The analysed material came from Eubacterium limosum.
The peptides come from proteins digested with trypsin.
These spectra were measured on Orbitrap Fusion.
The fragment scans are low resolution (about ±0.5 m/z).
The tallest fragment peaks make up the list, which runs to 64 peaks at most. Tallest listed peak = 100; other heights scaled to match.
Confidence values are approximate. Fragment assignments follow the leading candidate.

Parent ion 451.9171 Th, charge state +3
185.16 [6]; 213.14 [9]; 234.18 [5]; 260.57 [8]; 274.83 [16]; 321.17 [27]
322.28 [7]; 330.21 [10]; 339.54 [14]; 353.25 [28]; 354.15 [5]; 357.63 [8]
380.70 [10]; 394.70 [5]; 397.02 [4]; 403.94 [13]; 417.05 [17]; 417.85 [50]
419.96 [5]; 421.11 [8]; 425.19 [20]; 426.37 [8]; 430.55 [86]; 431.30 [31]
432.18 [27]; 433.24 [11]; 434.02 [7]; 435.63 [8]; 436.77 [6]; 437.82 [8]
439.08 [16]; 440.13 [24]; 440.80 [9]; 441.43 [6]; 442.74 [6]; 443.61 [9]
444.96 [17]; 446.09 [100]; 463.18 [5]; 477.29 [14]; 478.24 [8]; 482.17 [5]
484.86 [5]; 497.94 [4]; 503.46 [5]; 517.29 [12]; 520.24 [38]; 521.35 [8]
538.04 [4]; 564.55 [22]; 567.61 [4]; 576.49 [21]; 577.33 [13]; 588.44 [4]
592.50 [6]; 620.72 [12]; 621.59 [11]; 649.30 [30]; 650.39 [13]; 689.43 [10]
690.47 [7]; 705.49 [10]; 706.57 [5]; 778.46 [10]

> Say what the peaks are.
m/z 234.18: y2 +SK
m/z 321.17: y3 +S
m/z 520.24: y5 +AQ
m/z 649.30: y6 +E
m/z 778.46: y7 +E
m/z 439.08: y8 2+ +V
m/z 564.55: y10 2+ +HL
m/z 620.72: y11 2+ +I
m/z 477.29: b4
m/z 576.49: b5 +V
m/z 705.49: b6 +E
m/z 353.25: b6 2+
m/z 417.85: b7 2+ +E
m/z 517.29: b9 2+ +AQ
m/z 446.09: precursor-H2O 3+
m/z 521.35: y5 iso1
m/z 650.39: y6 iso1
m/z 706.57: b6 iso1

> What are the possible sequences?
IIHLVEEAQSSK, almost certain, 99%

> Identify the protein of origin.
Copper-exporting P-type ATPase (PTZ04_07000, A0ABT5UM52), residues 340 to 351; the same sequence is also encoded elsewhere (other genes: 2).

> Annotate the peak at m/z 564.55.
You are looking at y10 2+ at m/z 564.55, which corresponds to the last 10 residues (HLVEEAQSSK), charge 2+.

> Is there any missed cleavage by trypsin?
The peptide contains none.